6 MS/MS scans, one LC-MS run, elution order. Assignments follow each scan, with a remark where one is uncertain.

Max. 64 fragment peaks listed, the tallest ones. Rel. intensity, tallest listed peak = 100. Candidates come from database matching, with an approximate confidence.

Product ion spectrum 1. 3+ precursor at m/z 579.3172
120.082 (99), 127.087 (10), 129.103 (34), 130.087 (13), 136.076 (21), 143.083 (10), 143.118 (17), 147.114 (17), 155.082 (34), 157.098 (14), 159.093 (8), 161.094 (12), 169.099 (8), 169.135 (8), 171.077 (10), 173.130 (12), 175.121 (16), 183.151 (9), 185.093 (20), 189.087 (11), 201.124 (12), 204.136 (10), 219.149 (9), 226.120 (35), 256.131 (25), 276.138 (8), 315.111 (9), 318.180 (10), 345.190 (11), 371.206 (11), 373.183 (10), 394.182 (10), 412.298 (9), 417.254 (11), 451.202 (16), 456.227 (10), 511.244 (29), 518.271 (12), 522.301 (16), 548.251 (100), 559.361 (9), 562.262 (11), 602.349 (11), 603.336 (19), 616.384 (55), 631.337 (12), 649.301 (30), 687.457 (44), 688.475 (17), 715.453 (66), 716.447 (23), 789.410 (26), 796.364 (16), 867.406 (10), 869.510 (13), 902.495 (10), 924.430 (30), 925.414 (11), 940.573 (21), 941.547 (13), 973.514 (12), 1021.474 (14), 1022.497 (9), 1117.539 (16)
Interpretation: K[+14.0157]GVLFGVPGAFTPGC[+57.0215]SK, high
Marked peaks: y1 +K (147.114) | y3 +C[+57.0215]S (394.182) | y4 +G (451.202) | y5 +P (548.251) | y6 +T (649.301) | y7 +F (796.364) | y8 +A (867.406) | y9 +G (924.430) | y10 +P (1021.474) | y10^2 (511.244) | b4 (412.298) | b5 +F (559.361) | b6 +G (616.384) | b7 +V (715.453) | b9 +PG (869.510) | b10 +A (940.573) | y1-H2O (129.103) | y1-NH3 (130.087) | a7 (687.457) | int(PG-CO) (127.087) | int(PG) (155.082) | int(GV) (157.098) | int(PGA) (226.120) | int(TPG) (256.131) | int(GAF) (276.138) | int(PGC[+57.0215]) (315.111) | int(LFG) (318.180) | int(GVLF) (417.254) | F immonium (120.082)

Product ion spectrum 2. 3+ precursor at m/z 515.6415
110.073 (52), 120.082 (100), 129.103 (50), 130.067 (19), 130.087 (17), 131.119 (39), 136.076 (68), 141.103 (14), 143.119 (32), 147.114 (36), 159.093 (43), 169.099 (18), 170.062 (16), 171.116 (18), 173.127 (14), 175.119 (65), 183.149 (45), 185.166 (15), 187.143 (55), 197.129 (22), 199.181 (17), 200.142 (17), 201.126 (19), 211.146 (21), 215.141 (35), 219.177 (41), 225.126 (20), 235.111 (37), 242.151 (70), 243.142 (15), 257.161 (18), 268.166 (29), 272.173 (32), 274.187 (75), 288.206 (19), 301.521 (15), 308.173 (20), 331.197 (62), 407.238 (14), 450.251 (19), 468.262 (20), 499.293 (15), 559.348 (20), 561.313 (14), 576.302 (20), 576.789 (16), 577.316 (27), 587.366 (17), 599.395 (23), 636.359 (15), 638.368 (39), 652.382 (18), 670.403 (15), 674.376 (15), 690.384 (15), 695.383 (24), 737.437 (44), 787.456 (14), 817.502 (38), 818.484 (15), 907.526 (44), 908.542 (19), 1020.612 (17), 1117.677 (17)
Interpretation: IQWPLGIVAVHPSK, very high
Marked peaks: y1 +K (147.114) | y3 +PS (331.197) | y4 +H (468.262) | y7 +VAV (737.437) | y10 +LGI (1020.612) | y11 +P (1117.677) | y11^2 (559.348) | y12^2 +W (652.382) | b2 +IQ (242.151) | b5 +WPL (638.368) | b6 +G (695.383) | b8 +IV (907.526) | y1-H2O (129.103) | y1-NH3 (130.087) | y4-H2O (450.251) | b2-NH3 (225.126) | int(PLG) (268.166) | int(AVH) (308.173) | int(VAVH) (407.238) | H immonium (110.073) | W immonium (159.093)

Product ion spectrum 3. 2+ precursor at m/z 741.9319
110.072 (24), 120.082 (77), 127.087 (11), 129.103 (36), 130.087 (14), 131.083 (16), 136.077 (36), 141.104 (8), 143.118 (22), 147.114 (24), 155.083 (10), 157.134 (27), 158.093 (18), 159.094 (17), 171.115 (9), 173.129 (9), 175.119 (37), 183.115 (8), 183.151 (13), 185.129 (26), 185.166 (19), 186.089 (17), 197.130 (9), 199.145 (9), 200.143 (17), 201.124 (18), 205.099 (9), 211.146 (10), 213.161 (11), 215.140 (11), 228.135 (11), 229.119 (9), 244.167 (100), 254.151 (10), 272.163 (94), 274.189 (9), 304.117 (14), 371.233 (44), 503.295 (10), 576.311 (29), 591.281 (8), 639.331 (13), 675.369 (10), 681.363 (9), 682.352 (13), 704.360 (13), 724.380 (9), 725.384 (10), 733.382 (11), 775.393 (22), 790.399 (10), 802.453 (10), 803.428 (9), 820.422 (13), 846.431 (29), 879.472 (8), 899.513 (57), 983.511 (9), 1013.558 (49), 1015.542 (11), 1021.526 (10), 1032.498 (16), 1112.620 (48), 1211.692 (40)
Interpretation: [+57.0215]-TLVVNPWLTQVR, low
Marked peaks: y1 +R (175.119) | y2 +V (274.189) | y4 +TQ (503.295) | y6 +WL (802.453) | y7 +P (899.513) | y8 +N (1013.558) | y9 +V (1112.620) | y10 +V (1211.692) | b2 +[+57.0215]-TL (272.163) | b3 +V (371.233) | y1-NH3 (158.093) | b2-H2O (254.151) | a1 (131.083) | a2 (244.167) | int(LV-CO) (185.166) | int(LT-H2O) (197.130) | int(VV) (199.145) | int(LV) (213.161) | int(LT) (215.140) | int(QV) (228.135) | W immonium (159.094)

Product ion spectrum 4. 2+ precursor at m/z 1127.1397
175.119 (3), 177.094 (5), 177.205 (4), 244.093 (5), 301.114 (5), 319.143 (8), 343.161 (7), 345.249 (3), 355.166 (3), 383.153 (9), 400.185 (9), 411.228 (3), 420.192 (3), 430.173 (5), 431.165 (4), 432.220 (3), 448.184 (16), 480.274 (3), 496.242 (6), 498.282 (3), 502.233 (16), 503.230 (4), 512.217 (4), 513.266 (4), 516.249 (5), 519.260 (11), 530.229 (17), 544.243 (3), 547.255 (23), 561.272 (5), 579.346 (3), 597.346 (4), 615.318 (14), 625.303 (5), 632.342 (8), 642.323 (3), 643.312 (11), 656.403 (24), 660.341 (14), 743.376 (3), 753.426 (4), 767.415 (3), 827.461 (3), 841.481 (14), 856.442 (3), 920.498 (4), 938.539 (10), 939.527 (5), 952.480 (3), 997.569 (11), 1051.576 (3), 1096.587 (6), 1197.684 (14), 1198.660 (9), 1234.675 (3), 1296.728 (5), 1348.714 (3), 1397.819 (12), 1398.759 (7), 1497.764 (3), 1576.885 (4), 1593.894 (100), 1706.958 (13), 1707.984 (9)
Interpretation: FGNEVIPVTVTVK[+27.9949]GQPDVVVK, high
Marked peaks: y3 +VVK (345.249) | y6 +PDV (656.403) | y8 +GQ (841.481) | y9 +K[+27.9949] (997.569) | y11 +TV (1197.684) | y12 +V (1296.728) | y13 +T (1397.819) | y15 +PV (1593.894) | b3 +FGN (319.143) | b4 +E (448.184) | b5 +V (547.255) | b6 +I (660.341) | b8 +PV (856.442) | y7-NH3 (767.415) | y15-NH3 (1576.885) | b4-H2O (430.173) | b5-NH3 (530.229) | b6-H2O (642.323) | b6-NH3 (643.312) | a4 (420.192) | a5 (519.260) | a6 (632.342) | int(NE) (244.093) | int(GNE) (301.114) | int(NEV) (343.161) | int(GNEV) (400.185) | int(PDVV) (411.228)

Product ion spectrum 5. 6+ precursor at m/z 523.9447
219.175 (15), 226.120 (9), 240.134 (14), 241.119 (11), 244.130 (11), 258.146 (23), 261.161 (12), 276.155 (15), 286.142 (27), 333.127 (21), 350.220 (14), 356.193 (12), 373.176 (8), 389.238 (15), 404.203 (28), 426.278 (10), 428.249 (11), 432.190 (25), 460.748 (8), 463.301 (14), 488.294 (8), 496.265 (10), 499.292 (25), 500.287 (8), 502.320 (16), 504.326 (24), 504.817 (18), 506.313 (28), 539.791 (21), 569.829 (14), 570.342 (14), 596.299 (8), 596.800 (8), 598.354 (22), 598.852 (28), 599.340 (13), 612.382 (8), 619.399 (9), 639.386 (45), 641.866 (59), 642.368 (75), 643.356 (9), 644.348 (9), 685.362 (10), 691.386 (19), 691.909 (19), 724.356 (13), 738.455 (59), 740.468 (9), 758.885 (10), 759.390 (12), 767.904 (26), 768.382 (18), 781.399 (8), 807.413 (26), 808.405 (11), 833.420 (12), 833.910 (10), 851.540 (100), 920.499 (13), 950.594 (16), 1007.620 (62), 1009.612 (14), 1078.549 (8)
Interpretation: K[+14.0157]VADALTNAVAHVDDMPNALSALSDLHAHK, very low; KVAD[+14.0157]ALTNAVAHVDDMPNALSALSDLHAHK, very low
Marked peaks, assuming the first: y7 (807.413) | y7^2 (404.203) | y8 +L (920.499) | y8^2 (460.748) | y9^2 +A (496.265) | y10 +S (1078.549) | y10^2 (539.791) | b4 (428.249) | b5 +A (499.292) | b6 +L (612.382) | b15^2 (767.904) | b16^2 +M (833.420) | b13-NH3^2 (644.348) | b15-H2O^2 (758.885) | b15-NH3^2 (759.390)

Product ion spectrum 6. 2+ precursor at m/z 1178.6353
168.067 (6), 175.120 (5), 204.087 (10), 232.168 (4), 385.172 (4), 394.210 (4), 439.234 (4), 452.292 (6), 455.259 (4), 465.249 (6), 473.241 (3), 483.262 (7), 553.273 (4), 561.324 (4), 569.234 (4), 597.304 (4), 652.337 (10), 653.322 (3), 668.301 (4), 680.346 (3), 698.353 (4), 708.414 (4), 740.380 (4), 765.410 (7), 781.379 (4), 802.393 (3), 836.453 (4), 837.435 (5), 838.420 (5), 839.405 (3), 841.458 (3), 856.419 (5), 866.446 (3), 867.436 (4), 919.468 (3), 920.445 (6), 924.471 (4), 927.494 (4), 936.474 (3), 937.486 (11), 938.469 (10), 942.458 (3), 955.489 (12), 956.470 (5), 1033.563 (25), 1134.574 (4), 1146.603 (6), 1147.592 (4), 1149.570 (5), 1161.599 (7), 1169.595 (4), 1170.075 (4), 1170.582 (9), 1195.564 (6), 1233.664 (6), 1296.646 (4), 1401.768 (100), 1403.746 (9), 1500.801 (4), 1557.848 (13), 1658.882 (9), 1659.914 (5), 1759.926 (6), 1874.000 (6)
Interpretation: no reliable match

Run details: The sample derives from Homo sapiens. Sample details: material: kidney biopsy, formalin-fixed paraffin-embedded; clinical group: focal segmental glomerulosclerosis (children). Peptides were produced with trypsin as the protease. Instrument: Q Exactive HF; fragmentation: HCD.